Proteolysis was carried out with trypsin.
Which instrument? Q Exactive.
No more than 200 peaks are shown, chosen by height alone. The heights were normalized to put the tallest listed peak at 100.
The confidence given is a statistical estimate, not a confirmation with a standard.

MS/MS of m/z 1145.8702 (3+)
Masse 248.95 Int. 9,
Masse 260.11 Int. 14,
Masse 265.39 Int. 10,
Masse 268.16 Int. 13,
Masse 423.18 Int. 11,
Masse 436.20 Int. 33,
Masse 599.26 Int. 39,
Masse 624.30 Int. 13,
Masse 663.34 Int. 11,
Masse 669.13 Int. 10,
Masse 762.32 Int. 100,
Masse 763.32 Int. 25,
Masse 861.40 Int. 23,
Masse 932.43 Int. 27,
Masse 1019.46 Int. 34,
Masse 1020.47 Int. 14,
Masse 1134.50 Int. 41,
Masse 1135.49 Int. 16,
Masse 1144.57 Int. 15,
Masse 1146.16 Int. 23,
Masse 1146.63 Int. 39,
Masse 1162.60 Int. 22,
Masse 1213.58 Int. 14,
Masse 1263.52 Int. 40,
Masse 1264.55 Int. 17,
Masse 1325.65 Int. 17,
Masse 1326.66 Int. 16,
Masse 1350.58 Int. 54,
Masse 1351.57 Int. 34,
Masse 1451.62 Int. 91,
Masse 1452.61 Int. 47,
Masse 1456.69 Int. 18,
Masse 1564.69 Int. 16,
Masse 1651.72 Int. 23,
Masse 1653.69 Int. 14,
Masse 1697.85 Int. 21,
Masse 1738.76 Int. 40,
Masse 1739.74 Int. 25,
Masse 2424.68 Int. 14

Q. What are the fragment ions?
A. y(3) +C(cam)TR 436.20 | y(4) +Y 599.26 | y(5) +Y 762.32 | y(6) +V 861.40 | y(7) +A 932.43 | y(8) +S 1019.46 | y(9) +D 1134.50 | y(10) +E 1263.52 | y(11) +S 1350.58 | y(12) +T 1451.62 | y(13) +L 1564.69 | y(14) +S 1651.72 | y(15) +S 1738.76 | b(12) 1162.60 | b(13) +Y 1325.65 | b(13)++ 663.34 | b(14) +M 1456.69 | b(16) +QL 1697.85 | b(3)-H2O 268.16 | internal MQ 260.11 | y(5) iso1 763.32 | y(8) iso1 1020.47 | b(13) iso1 1326.66

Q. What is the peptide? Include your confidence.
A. {"ATLTVDKSSSTAYMQLSSLTSEDSAVYYC(cam)TR": 0.99}

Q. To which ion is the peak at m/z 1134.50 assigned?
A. m/z: 1134.50 | Ion: y(9) | Description: the last 9 residues (DSAVYYCTR), charge 1+